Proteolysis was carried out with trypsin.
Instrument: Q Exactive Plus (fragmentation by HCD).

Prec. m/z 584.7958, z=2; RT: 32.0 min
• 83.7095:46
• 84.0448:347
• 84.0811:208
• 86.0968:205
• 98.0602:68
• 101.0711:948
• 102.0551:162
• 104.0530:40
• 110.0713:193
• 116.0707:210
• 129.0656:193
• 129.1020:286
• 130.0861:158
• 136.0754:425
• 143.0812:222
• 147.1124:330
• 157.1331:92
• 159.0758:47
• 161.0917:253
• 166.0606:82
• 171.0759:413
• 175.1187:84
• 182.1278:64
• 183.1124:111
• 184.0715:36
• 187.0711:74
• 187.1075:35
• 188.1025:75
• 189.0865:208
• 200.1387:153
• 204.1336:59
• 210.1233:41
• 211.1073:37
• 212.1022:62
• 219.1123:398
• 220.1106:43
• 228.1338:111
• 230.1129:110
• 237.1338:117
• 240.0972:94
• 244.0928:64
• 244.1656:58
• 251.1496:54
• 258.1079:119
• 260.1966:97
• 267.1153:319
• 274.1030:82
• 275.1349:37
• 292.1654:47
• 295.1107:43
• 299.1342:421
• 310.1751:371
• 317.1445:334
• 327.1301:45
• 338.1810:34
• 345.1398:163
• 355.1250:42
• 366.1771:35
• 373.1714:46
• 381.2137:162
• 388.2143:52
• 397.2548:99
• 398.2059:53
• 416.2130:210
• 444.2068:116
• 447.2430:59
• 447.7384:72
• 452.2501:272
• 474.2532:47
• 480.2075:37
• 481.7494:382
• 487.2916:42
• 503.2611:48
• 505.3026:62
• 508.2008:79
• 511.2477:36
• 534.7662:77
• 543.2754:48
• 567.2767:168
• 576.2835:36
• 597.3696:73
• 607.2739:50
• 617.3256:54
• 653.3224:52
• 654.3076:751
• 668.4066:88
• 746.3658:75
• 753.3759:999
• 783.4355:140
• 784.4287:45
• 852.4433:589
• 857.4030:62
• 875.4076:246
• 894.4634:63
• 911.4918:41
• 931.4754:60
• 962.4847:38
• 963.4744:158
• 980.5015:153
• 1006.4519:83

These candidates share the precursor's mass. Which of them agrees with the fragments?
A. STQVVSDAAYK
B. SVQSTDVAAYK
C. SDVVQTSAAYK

A
Matching b and y ions: 12 for A, 5 for B and 4 for C.

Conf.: 99%
Peak assignments:
84.0448	imm Q-NH3
84.0811	imm K-NH3
101.0711	imm Q
129.1020	y1-H2O
130.0861	y1-NH3
136.0754	imm Y
143.0812	int. AA
147.1124	y1
159.0758	int. DA-CO
161.0917	a2
171.0759	b2-H2O
187.0711	int. DA
187.1075	int. VS
189.0865	b2
200.1387	int. QV-CO
212.1022	int. TQ-H2O
228.1338	int. QV
230.1129	int. TQ
274.1030	int. SDA
275.1349	y5-H2O(2+)
292.1654	y2-H2O
299.1342	b3-H2O
310.1751	y2
317.1445	b3
345.1398	int. SDAA
373.1714	int. VSDA
381.2137	y3
398.2059	b4-H2O
416.2130	b4
452.2501	y4
481.7494	y9-H2O(2+)
567.2767	y5
576.2835	parent-NH3(2+)
654.3076	y6
753.3759	y7
852.4433	y8
962.4847	y9-H2O
963.4744	y9-NH3
980.5015	y9
Likely co-fragmented peptide: AGEQDASIHLK (2+, m/z 584.80): b2 129.0656, b3 258.1079, y2 260.1966, y3 397.2548, y5 597.3696, y6 668.4066, y7 783.4355, y8 911.4918